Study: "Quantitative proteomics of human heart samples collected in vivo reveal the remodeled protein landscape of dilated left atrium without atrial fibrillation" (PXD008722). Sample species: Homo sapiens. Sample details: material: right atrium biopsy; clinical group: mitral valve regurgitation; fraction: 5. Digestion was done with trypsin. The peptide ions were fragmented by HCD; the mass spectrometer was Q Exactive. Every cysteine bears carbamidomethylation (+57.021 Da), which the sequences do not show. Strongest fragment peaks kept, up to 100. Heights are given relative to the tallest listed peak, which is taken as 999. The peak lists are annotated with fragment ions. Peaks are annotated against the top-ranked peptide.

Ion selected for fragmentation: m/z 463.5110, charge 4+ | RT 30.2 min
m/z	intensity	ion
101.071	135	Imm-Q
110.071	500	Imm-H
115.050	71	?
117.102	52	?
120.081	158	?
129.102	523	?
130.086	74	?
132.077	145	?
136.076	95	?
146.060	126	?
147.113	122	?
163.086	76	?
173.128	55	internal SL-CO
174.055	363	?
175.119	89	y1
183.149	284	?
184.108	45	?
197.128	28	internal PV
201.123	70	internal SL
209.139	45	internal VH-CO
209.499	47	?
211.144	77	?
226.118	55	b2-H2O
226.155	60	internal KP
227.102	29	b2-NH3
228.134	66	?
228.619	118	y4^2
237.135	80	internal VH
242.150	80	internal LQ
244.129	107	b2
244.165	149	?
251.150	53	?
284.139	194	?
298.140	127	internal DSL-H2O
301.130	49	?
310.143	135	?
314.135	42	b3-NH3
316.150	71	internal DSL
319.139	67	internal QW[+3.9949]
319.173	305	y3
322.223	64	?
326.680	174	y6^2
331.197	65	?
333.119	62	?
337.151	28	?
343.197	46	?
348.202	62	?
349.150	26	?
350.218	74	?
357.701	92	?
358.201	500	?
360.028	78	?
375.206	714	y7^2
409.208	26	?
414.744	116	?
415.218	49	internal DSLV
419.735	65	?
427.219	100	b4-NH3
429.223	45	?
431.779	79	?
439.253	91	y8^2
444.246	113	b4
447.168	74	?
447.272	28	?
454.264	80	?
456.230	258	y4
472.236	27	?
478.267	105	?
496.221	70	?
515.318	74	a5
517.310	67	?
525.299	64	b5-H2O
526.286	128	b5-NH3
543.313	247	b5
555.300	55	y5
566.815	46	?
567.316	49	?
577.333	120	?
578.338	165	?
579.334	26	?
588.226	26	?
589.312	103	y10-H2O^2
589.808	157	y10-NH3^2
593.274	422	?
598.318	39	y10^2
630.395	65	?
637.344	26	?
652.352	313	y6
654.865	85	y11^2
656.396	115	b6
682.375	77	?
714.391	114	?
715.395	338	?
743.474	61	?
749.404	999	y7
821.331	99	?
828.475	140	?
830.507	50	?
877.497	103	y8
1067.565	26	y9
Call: KDSLVLQW[+3.9949]KPPVHSGR [90%]
Mods: oxidation to kynurenine on W8
Chemical formula: C83H135N25O23
Monoisotopic mass: 1850.0163 Da
Protein match: Myomesin-1 (MYOM1, P52179)